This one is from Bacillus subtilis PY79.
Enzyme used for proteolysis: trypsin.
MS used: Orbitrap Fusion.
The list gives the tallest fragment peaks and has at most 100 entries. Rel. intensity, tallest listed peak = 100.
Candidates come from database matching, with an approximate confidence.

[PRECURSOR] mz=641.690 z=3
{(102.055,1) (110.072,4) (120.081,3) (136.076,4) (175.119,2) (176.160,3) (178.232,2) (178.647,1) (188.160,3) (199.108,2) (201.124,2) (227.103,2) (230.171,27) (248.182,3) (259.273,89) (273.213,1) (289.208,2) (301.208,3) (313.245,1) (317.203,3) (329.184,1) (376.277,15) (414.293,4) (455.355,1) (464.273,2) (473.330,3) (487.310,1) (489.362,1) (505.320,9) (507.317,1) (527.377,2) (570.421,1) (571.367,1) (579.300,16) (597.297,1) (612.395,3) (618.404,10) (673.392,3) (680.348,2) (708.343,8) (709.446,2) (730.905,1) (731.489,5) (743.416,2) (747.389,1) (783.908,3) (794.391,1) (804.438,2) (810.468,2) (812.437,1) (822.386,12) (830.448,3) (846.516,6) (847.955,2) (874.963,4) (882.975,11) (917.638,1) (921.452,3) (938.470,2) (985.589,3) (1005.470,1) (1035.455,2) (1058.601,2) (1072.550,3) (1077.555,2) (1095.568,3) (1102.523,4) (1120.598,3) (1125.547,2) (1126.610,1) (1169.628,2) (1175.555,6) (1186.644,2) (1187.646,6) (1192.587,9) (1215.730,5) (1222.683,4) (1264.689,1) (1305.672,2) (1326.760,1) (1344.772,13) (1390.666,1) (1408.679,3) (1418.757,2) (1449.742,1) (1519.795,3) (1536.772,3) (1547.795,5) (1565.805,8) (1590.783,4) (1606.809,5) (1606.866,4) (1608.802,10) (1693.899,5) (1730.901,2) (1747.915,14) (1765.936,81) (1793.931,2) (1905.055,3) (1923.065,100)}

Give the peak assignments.
102.06 is imm E | 120.08 is imm F | 230.17 is whole tag | 289.21 is a1+ | 317.20 is b1+ | 376.28 is y1+ | 464.27 is b2+ | 487.31 is y2-H2O+ | 505.32 is y2+ | 579.30 is b3+ | 618.40 is y3+ | 680.35 is a4+ | 708.34 is b4+ | 731.49 is y4+ | 794.39 is a5+ | 822.39 is b5+ | 846.52 is y5+ | 921.45 is b6+ | 985.59 is y6-NH3+ | 1077.56 is b7+ | 1175.56 is b8-NH3+ | 1192.59 is b8+ | 1215.73 is y8+ | 1305.67 is b9+ | 1326.76 is y9-H2O+ | 1344.77 is y9+ | 1418.76 is b10+ | 1519.80 is a11+ | 1547.80 is b11+ | 1606.87 is y11+ | 1923.07 is precursor+

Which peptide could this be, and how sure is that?
(tmt)-SFDENVRDILEK(tmt)
Probability correct: 99%

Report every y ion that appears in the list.
y1, y2, y3, y4, y5, y8, y9 and y11.